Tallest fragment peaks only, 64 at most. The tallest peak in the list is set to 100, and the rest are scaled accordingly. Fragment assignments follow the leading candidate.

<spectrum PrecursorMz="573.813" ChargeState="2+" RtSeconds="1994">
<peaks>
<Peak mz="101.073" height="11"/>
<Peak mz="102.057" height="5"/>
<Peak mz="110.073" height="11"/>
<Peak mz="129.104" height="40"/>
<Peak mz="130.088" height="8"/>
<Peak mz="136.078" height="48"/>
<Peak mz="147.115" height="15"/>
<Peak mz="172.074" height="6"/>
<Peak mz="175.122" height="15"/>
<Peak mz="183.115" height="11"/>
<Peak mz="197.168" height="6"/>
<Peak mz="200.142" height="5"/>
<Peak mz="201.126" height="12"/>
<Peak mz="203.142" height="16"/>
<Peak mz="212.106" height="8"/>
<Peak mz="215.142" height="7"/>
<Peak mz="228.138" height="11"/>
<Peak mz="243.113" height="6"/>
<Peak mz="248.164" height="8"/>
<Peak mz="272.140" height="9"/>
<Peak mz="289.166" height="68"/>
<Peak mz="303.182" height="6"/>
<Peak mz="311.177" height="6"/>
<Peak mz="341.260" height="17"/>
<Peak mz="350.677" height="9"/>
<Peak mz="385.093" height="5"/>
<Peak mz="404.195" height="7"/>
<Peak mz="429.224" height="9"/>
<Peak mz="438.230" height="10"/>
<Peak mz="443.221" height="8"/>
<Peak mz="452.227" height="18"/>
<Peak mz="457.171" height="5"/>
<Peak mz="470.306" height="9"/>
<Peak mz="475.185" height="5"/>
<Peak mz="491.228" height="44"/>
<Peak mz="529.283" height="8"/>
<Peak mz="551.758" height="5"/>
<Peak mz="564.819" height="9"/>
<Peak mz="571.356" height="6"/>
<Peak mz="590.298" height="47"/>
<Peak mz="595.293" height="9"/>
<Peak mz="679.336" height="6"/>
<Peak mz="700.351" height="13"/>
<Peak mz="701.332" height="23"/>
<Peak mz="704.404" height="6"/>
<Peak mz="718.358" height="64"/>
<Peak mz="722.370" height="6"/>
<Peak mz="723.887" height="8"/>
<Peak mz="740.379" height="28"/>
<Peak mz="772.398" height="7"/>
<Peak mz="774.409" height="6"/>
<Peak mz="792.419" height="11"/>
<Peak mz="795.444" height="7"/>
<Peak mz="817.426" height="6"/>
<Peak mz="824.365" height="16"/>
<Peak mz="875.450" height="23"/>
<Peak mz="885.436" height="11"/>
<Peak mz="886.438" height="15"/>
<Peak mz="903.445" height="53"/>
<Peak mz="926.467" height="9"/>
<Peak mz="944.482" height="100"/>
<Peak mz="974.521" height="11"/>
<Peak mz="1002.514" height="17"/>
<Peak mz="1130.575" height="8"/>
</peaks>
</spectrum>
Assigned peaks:
203.14 y2+
341.26 b3+
470.31 b4+
571.36 b5+
944.48 b9+
529.28 b10++
926.47 b9-H2O+
102.06 immonium E
Likeliest peptide: KVIETNGSDLA 0.99
PTMs: none; Calculated mass: 1145.5928 Da; Bonds covered: 5 of 10; Residues the ladder does not order: K1-I3, N6-D9
Probable second peptide in the scan: DGTVRPNYVQVSDNR, charge 3, m/z 573.96; its peaks: y1+ 175.12, y2+ 289.17, y3+ 404.20, y4+ 491.23, y5+ 590.30, y6+ 718.36, b7+ 740.38, y7+ 817.43, b8+ 903.45, b9+ 1002.51, b10+ 1130.58

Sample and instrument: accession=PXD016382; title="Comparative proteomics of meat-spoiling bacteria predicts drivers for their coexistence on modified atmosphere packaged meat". Experimental condition: material: bacterial cells; medium: meat simulation medium; time: exponential growth phase. Digestion was done with trypsin. Instrument: Q Exactive HF-X; fragmentation: HCD.